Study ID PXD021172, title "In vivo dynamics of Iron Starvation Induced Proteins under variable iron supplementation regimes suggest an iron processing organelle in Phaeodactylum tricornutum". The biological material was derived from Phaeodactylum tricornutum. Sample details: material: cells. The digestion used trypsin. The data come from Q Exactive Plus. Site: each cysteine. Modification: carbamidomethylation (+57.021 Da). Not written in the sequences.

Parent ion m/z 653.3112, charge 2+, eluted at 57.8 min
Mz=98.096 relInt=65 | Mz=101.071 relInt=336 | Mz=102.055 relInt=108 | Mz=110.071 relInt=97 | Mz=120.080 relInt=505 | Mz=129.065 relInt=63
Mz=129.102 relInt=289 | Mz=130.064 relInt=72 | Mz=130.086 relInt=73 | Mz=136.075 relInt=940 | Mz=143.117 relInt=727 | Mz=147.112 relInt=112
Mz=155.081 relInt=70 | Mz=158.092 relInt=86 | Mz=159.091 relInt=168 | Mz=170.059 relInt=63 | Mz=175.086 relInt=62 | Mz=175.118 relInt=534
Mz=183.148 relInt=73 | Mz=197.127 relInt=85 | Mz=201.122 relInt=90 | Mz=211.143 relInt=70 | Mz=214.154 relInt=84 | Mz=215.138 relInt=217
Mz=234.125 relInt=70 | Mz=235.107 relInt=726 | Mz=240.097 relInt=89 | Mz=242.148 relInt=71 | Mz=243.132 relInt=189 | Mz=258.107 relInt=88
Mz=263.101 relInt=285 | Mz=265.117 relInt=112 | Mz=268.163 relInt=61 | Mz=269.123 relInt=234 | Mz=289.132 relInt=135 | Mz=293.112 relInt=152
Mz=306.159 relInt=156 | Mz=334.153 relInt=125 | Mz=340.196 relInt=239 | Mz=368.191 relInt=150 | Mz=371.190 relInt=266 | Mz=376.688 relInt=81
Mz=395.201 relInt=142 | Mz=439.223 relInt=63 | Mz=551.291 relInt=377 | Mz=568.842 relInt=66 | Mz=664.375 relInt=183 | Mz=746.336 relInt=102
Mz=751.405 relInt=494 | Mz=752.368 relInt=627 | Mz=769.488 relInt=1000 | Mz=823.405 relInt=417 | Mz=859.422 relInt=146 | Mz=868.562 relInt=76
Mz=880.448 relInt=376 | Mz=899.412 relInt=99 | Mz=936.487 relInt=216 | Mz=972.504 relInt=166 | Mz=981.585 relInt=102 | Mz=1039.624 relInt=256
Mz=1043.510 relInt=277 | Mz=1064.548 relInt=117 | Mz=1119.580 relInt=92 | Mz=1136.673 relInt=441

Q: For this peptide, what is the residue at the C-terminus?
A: R, arginine.

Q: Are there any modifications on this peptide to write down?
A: No reportable modification.

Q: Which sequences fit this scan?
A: DFYESLGVGYR
Chance of being right: 0.99
Not ruled out: -

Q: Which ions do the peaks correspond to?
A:
  102.06 imm. E
  120.08 imm. F
  136.08 imm. Y
  158.09 y1-17
  175.12 y1
  235.11 a2
  263.10 b2
  395.20 y3
  551.29 y5
  664.38 y6
  751.41 y7
  880.45 y8
  1043.51 y9
Apparently also in the isolation window: LEQIAPFAFDR, 2+, precursor 653.84. Ions: b2 243.13, b3 371.19, y6 752.37, y7 823.41, y8 936.49, y9 1064.55